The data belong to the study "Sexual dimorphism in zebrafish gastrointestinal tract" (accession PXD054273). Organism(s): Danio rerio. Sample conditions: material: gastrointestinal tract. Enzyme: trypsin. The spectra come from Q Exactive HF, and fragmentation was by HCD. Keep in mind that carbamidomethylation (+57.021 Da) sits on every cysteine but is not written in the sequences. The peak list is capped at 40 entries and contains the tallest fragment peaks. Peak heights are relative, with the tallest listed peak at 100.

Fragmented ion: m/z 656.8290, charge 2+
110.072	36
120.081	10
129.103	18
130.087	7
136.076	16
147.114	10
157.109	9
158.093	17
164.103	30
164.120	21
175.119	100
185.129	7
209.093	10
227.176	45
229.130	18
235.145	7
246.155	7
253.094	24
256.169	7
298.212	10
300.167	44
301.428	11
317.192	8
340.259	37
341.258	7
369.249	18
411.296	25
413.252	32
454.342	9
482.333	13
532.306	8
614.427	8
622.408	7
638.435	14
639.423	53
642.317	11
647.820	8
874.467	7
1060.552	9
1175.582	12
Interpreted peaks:
- y1, 147.114
- y5, 532.306
- y8, 874.467
- y10, 1060.552
- y11, 1175.582
- b2, 253.094
- y1-H2O, 129.103
- y1-NH3, 130.087
- p-H2O²⁺, 647.820
- immonium H, 110.072
Sequences that fit: {"HDSVINDLGNTK": "90%"}
Molecular formula: C54H89N17O21
Intensity explained: 18%
Bonds covered: 5 of 11
Precursor neutral mass: 1311.643 Da
Residues whose order the peaks leave open: S3-V4, I5-D7, L8-T11